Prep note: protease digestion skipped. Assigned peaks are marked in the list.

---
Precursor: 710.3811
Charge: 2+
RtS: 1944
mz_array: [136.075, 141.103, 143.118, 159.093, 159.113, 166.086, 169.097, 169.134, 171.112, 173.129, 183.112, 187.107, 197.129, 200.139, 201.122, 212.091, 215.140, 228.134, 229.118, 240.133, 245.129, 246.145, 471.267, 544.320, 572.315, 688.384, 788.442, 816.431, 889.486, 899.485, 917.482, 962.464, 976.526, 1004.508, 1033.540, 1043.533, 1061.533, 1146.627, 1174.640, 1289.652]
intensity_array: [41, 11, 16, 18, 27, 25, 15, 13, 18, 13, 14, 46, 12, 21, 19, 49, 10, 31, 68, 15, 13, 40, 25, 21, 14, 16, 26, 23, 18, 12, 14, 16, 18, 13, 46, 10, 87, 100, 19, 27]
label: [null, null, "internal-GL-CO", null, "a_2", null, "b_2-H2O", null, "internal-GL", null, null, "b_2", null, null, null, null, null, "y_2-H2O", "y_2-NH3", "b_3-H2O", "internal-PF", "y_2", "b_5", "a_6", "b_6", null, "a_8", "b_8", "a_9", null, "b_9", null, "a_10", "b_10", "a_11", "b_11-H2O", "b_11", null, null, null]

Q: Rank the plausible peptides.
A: VSAGRTPFTSGLNL
How sure: high, 99%